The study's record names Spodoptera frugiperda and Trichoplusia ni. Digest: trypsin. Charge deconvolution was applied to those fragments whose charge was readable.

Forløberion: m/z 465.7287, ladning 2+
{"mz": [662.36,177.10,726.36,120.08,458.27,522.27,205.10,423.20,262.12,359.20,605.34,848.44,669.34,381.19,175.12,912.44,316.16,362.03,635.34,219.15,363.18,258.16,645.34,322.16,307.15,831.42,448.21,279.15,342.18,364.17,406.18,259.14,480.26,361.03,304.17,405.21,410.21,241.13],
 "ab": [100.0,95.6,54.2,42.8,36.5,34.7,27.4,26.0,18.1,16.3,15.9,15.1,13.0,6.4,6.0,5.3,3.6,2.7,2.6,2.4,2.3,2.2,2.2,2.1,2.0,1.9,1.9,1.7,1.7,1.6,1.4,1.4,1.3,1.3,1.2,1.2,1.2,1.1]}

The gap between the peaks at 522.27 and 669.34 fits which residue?
For a gap of 147.07, the match is phenylalanine (F), with residue mass 147.07.

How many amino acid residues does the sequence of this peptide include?
Length: 8 residues.

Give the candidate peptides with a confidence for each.
GFGFVTM(+15.99)R
Certainty: 0.99

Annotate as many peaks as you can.
y1 175.12, y2 322.16, y3 423.20, y4 522.27, y5 669.34, y6 726.36, b2 205.10, b3 262.12, y2-CH4SO 258.16, y3-CH4SO 359.20, y3-NH3 406.18, y4-CH4SO 458.27, y5-CH4SO 605.34, y6-CH4SO 662.36, a2 177.10, internal GFV 304.17, immonium F 120.08

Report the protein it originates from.
Palmitoyltransferase (SFRICE_005527, A0A2H1V8T3, Spodoptera frugiperda), residues 263 to 270; the same sequence is also encoded elsewhere (other genes: 1).

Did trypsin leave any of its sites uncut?
No site was missed.

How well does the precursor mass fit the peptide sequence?
Since the calculated m/z is 465.7287, the error works out to -0.1 ppm.